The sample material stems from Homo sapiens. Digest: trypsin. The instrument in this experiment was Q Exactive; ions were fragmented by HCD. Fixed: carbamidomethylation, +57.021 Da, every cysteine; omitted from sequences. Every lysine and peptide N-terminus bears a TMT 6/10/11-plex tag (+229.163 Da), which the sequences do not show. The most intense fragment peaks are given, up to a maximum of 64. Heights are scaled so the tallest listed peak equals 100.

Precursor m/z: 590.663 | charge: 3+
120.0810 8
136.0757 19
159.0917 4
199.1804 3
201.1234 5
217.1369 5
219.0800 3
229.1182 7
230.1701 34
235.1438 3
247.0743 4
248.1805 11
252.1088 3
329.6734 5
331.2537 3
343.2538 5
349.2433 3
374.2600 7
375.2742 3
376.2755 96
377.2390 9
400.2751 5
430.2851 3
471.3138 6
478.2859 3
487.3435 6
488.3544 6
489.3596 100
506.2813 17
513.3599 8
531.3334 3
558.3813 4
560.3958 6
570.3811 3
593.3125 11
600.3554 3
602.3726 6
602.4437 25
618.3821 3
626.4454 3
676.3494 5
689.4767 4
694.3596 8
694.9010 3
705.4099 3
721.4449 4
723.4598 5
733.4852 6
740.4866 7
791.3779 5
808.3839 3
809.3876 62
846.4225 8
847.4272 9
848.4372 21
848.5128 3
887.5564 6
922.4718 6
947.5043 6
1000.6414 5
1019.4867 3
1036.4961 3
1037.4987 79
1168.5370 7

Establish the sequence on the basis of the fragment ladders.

The precursor m/z of 590.663 at charge 3+ translates to a neutral mass of 1768.967 Da.

y fragments, read from the C-terminus, starting with one water and one proton (19.018):
y1 376.2755: +357.2577 = K(+229.16)
y2 489.3596: +113.0841 = L/I
y3 602.4437: +113.0841 = L/I
y4 733.4852: +131.0415 = M
y5 848.5128: +115.0276 = D
Difference between MH+ and the last y ion: 921.46 = an unassigned stretch

b series, read from the N-terminus, starting from a proton (1.007):
b1 377.2390: +376.2317 = F with the terminal +229.16
b2 506.2813: +129.0423 = E
b3 593.3125: +87.0312 = S
b4 694.3596: +101.0471 = T
b5 809.3876: +115.0280 = D
b6 922.4718: +113.0842 = L/I
b7 1037.4987: +115.0269 = D
b8 1168.5370: +131.0383 = M
From the final b ion to the whole peptide (MH+ minus water): 583.43 = an unassigned stretch

With a calculated mass of 1768.969 Da, FESTDLDMLIK is the matched peptide. The masses do not tell L from I, so that choice is not read from the ladders.

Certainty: 99%
Peak assignments:
m/z 376.2755: y1
m/z 489.3596: y2
m/z 602.4437: y3
m/z 733.4852: y4
m/z 848.5128: y5
m/z 377.2390: b1
m/z 506.2813: b2
m/z 593.3125: b3
m/z 694.3596: b4
m/z 809.3876: b5
m/z 922.4718: b6
m/z 1037.4987: b7
m/z 1168.5370: b8
m/z 676.3494: b4-H2O
m/z 791.3779: b5-H2O
m/z 1019.4867: b7-H2O
m/z 349.2433: a1
m/z 478.2859: a2
m/z 201.1234: int(DL-CO)
m/z 219.0800: int(DM-CO)
m/z 229.1182: int(DL)
m/z 247.0743: int(DM)
m/z 120.0810: immonium F
m/z 230.1701: whole tag